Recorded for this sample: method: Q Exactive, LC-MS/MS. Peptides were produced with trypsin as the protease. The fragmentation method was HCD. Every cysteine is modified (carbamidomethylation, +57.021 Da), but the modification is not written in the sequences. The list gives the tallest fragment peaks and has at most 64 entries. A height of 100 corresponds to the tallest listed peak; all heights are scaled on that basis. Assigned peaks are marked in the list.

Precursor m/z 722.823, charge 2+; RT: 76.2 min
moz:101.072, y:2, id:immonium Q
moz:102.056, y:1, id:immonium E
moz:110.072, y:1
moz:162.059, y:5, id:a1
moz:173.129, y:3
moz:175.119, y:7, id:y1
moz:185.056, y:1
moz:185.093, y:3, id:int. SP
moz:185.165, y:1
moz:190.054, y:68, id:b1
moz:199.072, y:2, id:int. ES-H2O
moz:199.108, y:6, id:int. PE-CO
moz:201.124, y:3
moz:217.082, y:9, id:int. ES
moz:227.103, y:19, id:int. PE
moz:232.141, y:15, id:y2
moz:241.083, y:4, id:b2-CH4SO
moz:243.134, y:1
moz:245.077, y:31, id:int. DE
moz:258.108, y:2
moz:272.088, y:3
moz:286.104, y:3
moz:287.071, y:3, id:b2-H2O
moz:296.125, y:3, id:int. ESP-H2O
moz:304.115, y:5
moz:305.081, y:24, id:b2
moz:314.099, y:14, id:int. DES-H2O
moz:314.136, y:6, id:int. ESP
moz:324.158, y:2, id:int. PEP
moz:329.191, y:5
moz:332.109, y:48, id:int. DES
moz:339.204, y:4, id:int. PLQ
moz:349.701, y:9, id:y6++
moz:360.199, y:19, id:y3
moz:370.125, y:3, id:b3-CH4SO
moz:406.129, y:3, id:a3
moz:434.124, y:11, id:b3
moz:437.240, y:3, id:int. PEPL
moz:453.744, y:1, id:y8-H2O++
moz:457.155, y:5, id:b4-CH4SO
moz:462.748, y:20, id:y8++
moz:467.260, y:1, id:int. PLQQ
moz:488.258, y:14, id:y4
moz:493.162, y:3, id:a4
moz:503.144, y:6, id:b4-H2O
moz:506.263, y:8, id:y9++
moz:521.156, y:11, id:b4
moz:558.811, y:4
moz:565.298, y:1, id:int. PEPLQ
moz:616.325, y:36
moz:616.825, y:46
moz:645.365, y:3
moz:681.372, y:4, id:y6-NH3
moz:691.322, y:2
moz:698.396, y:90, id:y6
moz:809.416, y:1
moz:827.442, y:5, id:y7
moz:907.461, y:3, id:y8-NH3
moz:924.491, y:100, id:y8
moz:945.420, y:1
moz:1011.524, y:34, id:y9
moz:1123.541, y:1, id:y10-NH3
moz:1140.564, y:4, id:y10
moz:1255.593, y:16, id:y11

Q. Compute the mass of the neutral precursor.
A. Applying (m/z − 1.00728) × 2 yields 1443.631 Da.

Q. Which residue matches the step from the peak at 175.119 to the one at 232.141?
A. Between the peaks lies a gap of 57.022, matching glycine (G), for which the residue mass is 57.021.

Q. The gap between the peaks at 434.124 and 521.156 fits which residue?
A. Between the peaks lies a gap of 87.032, matching serine (S), for which the residue mass is 87.032.

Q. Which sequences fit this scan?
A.
1) [Acetyl]-M[Oxidation]DESPEPLQQGR [confident]

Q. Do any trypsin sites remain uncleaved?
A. Zero missed sites.